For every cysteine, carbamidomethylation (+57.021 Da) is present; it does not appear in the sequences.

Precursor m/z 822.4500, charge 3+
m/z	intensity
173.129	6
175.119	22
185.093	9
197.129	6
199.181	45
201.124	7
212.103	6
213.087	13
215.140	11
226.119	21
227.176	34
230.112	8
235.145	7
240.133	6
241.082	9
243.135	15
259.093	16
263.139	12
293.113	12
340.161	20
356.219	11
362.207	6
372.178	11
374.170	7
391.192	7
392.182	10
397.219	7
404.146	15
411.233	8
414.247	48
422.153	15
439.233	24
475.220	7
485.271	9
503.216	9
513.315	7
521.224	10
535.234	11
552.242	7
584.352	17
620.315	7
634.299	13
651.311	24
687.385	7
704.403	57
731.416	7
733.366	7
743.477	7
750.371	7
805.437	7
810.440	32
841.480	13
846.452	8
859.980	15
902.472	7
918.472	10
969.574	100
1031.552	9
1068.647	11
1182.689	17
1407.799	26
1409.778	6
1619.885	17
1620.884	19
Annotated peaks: a2 (199.181) | b2 (227.176) | int. PQN (340.161) | b3 (356.219) | int. YVV (362.207) | int. LEE (372.178) | int. EYV-H2O (374.170) | int. EYV (392.182) | int. PQNV (439.233) | int. EEYV (521.224) | int. PDPQN (552.242) | int. PDPQNV (651.311) | y12²⁺ (704.403) | y6 (743.477) | y14²⁺ (810.440) | b7 (846.452) | y15²⁺ (859.980) | y8 (969.574) | y9 (1068.647) | y10 (1182.689) | y12 (1407.799) | y14 (1619.885) | y14 M+1 (1620.884)
Best candidate: ILEEYVVPDPQNVPEEVLVRK (high, 90%)
Modifications: none
Precursor mass error: +2.8 ppm
Intensity explained: 54%
Backbone bonds with an ion: 9 of 20
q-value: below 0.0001
Measured neutral mass: 2464.328 Da

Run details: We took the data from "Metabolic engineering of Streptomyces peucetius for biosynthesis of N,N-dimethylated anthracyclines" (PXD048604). The sample material stems from Streptomyces peucetius subsp. caesius. The protease here was trypsin. MS2 spectra: HCD, acquired on Q Exactive HF.